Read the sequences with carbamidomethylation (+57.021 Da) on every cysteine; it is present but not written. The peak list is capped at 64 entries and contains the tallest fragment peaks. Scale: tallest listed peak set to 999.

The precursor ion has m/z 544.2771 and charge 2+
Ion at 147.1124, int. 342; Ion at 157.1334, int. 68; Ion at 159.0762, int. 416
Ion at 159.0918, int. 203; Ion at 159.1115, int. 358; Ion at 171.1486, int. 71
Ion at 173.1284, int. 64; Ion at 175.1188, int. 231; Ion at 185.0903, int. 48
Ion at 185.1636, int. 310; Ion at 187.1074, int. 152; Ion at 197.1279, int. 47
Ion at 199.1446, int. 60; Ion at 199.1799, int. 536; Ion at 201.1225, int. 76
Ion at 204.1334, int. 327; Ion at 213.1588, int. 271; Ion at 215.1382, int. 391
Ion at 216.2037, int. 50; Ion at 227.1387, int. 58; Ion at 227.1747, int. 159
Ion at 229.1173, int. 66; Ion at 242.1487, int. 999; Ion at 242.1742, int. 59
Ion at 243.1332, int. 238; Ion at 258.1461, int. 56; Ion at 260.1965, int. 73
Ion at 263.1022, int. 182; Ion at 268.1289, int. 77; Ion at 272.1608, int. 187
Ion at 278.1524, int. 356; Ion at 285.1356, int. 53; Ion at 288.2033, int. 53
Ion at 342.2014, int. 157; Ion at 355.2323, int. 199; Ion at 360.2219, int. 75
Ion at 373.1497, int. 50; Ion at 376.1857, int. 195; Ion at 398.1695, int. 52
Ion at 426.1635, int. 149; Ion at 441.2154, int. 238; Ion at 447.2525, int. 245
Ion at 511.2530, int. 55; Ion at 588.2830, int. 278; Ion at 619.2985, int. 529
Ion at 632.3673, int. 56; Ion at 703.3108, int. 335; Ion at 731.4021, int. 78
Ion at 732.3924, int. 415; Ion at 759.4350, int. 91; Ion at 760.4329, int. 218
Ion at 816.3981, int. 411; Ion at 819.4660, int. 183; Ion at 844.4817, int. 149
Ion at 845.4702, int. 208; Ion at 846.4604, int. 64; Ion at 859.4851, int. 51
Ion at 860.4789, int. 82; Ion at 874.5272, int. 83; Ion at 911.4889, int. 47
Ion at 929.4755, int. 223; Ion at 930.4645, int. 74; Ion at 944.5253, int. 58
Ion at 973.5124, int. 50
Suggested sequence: SALLDFYMK (99%)
Mods: none
Calculated mass: 1086.5420 Da
Error: -2.1 ppm
Intensity explained: 28%
Backbone bonds with an ion: 7 of 8
Observed mass: 1086.540 Da
Order not shown by the fragments: S1-A2
Fragment ions: 147.1124 (y1), 159.0762 (b2), 272.1608 (b3), 278.1524 (y2), 342.2014 (int(LLD)), 376.1857 (int(LDF)), 426.1635 (int(DFY)), 441.2154 (y3), 588.2830 (y4), 703.3108 (y5), 816.3981 (y6), 929.4755 (y7)

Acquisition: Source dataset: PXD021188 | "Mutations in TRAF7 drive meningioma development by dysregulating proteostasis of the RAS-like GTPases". Derived from Homo sapiens. Conditions of this sample: material: primary meningeal cells; extract: tryptic digest, total proteome. The peptides result from digestion with trypsin. The instrument in this experiment was Q Exactive HF.